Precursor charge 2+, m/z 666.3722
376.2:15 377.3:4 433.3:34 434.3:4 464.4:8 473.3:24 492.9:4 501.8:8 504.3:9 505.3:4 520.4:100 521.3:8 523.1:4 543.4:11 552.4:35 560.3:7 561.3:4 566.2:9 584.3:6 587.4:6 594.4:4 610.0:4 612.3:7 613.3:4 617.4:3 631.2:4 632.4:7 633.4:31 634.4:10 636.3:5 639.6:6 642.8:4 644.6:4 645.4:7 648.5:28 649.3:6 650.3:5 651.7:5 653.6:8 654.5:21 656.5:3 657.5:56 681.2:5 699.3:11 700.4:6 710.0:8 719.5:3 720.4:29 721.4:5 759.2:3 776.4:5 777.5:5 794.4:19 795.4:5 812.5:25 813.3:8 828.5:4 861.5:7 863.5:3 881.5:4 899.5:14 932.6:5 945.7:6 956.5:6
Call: LDTGPQSLSGK(+229.16)
Confidence in the match: near certain
Calculated mass: 1330.7295 Da
Mass error: +0.2 ppm
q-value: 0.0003
Source protein: General transcription factor IIF subunit 1 (GTF2F1, P35269)
Location: 425-435
Organism: Homo sapiens
Precursor neutral mass: 1330.730 Da
Residues the ladder does not order: L1-D2, P5-Q6
Fragment annotation: {"y3": 520.4, "parent-H2O^2": 657.5, "y9^2": 552.4, "y2": 433.3, "y4": 633.4, "y5": 720.4, "b8": 812.5, "y7^2": 473.3, "b8-H2O": 794.4, "y1": 376.2, "b9": 899.5, "b7": 699.3, "y9-H2O^2": 543.4, "y4 13C": 634.4, "y8^2": 501.8, "y3 13C": 521.3, "b8 13C": 813.3, "b6": 612.3, "y7": 945.7, "b10": 956.5, "b7 13C": 700.4, "y5 13C": 721.4, "b9-H2O": 881.5, "y1 13C": 377.3, "y2 13C": 434.3, "b6 13C": 613.3}

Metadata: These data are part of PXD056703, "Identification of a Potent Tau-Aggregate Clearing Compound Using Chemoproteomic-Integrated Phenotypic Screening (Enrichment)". The analysed material came from Homo sapiens. The sample: strain: SH-SY5Y; material: cell lysate; extract: streptavidin enrichment of probe-labelled proteins. The proteins had been digested by trypsin. Fragment spectra were generated by CID and measured on Orbitrap Fusion Lumos. Fragment masses are of low resolution, good to about 0.5 m/z.